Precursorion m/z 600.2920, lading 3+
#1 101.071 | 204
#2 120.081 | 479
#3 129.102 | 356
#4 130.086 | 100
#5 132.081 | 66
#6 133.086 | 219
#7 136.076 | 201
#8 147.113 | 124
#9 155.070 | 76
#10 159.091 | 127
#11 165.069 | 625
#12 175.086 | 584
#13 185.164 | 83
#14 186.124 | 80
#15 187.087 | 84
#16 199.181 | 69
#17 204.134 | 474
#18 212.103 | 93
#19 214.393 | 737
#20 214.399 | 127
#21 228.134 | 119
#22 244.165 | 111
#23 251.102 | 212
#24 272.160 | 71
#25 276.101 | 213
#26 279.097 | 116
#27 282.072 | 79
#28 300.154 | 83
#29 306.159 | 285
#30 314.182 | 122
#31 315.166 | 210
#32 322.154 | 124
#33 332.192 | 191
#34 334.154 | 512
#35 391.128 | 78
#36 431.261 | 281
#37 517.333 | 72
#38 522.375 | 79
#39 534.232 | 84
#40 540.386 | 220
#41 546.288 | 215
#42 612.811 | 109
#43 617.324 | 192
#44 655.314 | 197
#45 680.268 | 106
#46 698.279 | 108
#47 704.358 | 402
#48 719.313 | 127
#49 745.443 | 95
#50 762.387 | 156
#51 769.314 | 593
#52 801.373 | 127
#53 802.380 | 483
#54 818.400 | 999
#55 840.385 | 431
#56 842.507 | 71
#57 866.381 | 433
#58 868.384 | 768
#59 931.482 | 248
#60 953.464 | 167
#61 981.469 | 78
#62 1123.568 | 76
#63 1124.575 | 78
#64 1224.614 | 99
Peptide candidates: no reliable match
Observed mass: 1797.854 Da

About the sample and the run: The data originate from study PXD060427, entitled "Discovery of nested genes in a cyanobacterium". Sample from Synechocystis sp. PCC 6803. High-density culture, rhamnose induction 24 h, bead lysis, DDM solubilisation, anti-FLAG M2 co-IP, FLAG peptide elution; Lys-C/trypsin digestion, StageTip cleanup; EASY-nLC 1200 C18 36 min gradient, Q Exactive HF DDA top7 HCD. Recorded for this sample: strain: PCC 6803; material: cells; genotype: wild type with plasmid pVZ322S expressing Chr1_116115-3xFLAG; treatment: bait: Chr1_116115-3xFLAG; time: 24 h after rhamnose induction; medium: CD medium (high-density cultivation); extract: anti-FLAG co-immunoprecipitation eluate. The protease here was trypsin. The data come from Q Exactive HF. Fragment peaks have been charge-reduced to 1+ wherever their charge could be determined.